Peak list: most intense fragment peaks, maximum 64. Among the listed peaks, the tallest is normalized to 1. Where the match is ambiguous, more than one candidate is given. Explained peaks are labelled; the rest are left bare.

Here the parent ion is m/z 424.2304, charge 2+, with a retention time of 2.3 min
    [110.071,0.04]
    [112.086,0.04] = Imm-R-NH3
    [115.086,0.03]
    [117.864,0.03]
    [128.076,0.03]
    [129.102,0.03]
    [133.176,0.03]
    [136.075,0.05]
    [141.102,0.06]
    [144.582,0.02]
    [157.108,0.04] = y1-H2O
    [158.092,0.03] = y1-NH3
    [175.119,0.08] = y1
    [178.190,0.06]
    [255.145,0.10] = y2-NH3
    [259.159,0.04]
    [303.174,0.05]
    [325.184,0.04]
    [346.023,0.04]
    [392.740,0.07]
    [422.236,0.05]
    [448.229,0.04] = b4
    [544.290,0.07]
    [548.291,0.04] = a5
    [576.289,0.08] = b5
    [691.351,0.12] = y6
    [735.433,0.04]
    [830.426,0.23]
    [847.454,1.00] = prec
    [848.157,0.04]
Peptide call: RFSGQPR
ID confidence: 99%
PTMs: none; Calculated monoisotopic mass: 846.4460 Da; Bond coverage: 4 of 6; Observed mass: 846.446 Da; Residues the ladder does not order: F2-G4

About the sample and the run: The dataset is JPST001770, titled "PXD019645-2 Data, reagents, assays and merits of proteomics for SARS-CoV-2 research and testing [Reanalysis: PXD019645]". The enzyme used for digestion was trypsin. Instrument: Orbitrap Fusion Lumos.